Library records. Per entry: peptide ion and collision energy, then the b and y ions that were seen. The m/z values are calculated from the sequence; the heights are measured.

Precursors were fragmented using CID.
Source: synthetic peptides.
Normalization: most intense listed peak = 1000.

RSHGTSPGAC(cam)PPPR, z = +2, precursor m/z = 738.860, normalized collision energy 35
660.81:1000 y13++
466.28:747 y4
851.41:714 b9
851.42:714 y8
1011.44:697 b10
1320.61:679 y13
626.30:615 b6
626.31:615 y5
1096.52:574 y11
617.29:480 y12++
697.35:360 y6
1233.58:272 y12
938.45:200 y9
506.22:176 b10++
244.14:139 b2
272.17:111 y2
381.20:102 b3
390.69:101 b8++
780.37:99 b8
1108.50:80 b11
1205.55:46 b12

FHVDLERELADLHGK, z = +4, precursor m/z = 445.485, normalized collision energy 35
663.33:1000 b11++
227.64:689 y4++
498.94:581 y13+++
499.23:581 b4
285.13:325 b2
285.16:325 y5++
427.57:273 y11+++
640.85:214 y11++
698.36:172 y12++
570.30:166 b9++
341.19:155 y3
544.62:145 y14+++
544.94:145 b14+++
513.75:122 b8++
465.91:89 y12+++
569.30:79 y5
384.20:79 b3
584.31:61 y10++
171.10:60 y3++
204.13:56 y2
640.34:52 y6
404.21:49 b10+++
454.28:37 y4
605.81:33 b10++
525.94:30 b13+++
719.87:29 b12++
346.86:28 y9+++
612.31:28 b5
147.11:26 y1
299.82:24 b7+++
342.84:22 b8+++
377.22:19 y7++
320.67:17 y6++
380.53:16 b9+++
371.18:11 b6++
519.79:10 y9++
251.81:10 y7+++
741.36:9 b6
753.43:8 y7
449.23:6 b7++
747.90:5 y13++
294.83:4 y8+++
250.12:4 b4++
480.25:3 b12+++
190.44:3 y5+++
1026.50:3 b8
143.07:3 b2++
214.12:1 y6+++
1325.65:1 b11
897.46:1 b7
152.10:1 y4+++
882.47:1 y8

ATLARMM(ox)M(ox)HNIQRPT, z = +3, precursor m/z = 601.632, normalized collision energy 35
580.27:1000 y9++
728.40:175 y6
614.36:149 y5
815.90:145 y13++
501.28:126 y4
538.25:105 b9++
759.36:91 y12++
651.81:77 b11++
793.89:67 b13++
513.31:54 b5
595.27:42 b10++
715.84:41 b12++
433.24:36 y7++
791.39:32 b7
866.43:30 y14++
373.22:28 y3
723.84:25 y11++
938.43:25 b8
217.12:22 y2
865.46:19 y7
644.35:16 b6
357.21:16 b4
645.79:16 y10++
396.20:14 b7++
842.42:11 b14++
286.18:10 b3
257.16:7 b5++
1012.50:7 y8
1075.48:5 b9
173.09:4 b2
187.11:3 y3++
307.68:2 y5++
251.14:2 y4++
1159.53:1 y9
1430.67:1 b12
1189.53:1 b10

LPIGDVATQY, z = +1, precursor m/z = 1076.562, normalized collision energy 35
895.49:1000 b9
666.38:300 b7
595.34:264 b6
482.22:234 y4
767.43:192 b8
496.28:135 b5
963.48:127 y9
753.34:81 y7
866.43:45 y8
411.19:45 y3
581.29:20 y5
381.25:12 b4
310.14:8 y2
696.32:8 y6
324.23:5 b3

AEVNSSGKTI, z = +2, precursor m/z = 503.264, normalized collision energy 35
706.37:1000 y7
874.43:954 b9
805.44:916 y8
773.38:824 b8
201.09:812 b2
437.72:640 b9++
592.33:587 y6
403.22:555 y8++
233.15:544 y2
418.27:337 y4
300.16:303 b3
414.20:274 b4
588.26:156 b6
361.24:95 y3
467.75:78 y9++
645.28:60 b7
387.19:27 b8++
253.15:16 y5++
934.48:16 y9
296.67:5 y6++
353.69:5 y7++